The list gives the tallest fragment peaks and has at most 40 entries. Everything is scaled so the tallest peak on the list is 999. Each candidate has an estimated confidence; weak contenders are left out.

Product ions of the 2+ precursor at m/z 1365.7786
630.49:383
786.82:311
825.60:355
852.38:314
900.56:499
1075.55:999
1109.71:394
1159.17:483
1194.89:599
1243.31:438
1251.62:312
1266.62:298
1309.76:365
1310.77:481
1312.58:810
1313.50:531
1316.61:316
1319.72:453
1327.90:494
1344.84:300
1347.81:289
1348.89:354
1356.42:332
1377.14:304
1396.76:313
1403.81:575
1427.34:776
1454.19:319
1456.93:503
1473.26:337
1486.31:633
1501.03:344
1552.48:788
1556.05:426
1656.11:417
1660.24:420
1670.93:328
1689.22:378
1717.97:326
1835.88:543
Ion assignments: 825.60 -> y6+, 1075.55 -> y8+, 1316.61 -> y10+, 1403.81 -> y11+, 1717.97 -> y14+, 1194.89 -> y18++, 900.56 -> b4+, 1327.90 -> b8+, 1656.11 -> b11+, 1109.71 -> b6-H2O+
Candidates, best first:
1) [+229.1629]-LK[+229.1629]EALNSLSQLSYSTSSSK[+229.1629] - 90%
Calculated mass: 2729.5420 Da
Error: +0.3 ppm
Bond coverage: 7 of 18
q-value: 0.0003
From protein: Ankycorbin (RAI14, Q9P0K7)
Protein's organism: Homo sapiens
Precursor neutral mass: 2729.543 Da
Residues the ladder does not order: K2-A4, N6-L8, Q10-L11, S12-Y13, S14-K19

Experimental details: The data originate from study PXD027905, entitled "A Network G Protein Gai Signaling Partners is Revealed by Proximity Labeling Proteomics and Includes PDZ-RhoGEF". The material is from Homo sapiens. enzyme=trypsin. Fragmentation was carried out by CID, with Orbitrap Fusion as the instrument. Fragments were measured at unit resolution, so match them within 0.5 m/z.